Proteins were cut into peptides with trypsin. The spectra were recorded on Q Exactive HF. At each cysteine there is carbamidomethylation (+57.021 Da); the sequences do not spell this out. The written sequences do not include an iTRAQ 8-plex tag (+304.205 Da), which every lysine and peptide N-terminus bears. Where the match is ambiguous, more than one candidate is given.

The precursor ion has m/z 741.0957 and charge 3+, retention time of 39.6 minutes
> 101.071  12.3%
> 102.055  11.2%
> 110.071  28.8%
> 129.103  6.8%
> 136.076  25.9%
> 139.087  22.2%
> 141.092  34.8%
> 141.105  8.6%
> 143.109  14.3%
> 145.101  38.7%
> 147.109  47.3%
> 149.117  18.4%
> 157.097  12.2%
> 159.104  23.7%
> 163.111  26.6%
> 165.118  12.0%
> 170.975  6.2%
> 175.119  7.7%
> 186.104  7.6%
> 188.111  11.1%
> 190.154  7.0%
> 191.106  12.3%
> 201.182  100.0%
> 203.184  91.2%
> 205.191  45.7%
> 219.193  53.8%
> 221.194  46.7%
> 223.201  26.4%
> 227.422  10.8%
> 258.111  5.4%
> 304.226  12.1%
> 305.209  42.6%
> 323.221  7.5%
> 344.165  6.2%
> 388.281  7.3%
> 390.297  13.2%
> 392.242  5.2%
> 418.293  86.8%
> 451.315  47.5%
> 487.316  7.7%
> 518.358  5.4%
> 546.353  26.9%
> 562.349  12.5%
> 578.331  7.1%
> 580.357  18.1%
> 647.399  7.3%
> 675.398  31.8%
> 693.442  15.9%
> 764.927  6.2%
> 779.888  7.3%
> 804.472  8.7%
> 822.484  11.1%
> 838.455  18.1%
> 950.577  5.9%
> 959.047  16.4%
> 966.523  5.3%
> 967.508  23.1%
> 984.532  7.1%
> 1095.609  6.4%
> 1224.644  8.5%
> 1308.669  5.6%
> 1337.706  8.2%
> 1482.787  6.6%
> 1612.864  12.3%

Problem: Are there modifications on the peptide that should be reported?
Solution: Modifications to report: none.

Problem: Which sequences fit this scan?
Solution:
  IQEYEKELEK - very strong, 99%

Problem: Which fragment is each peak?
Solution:
451.315 y1
580.357 y2
693.442 y3
822.484 y4
418.293 b1
546.353 b2
675.398 b3
838.455 b4
967.508 b5
764.927 b7++
562.349 y2-H2O
804.472 y4-H2O
390.297 a1
518.358 a2
647.399 a3
101.071 immonium Q
102.055 immonium E
136.076 immonium Y
305.209 whole tag

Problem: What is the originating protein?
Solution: ATP synthase peripheral stalk subunit d, mitochondrial (ATP5PD, A0A452G5E3), residues 113 to 122 (other genes whose proteins hold it: 3).

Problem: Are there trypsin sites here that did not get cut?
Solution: The enzyme failed to cut after K6, giving a count of 1.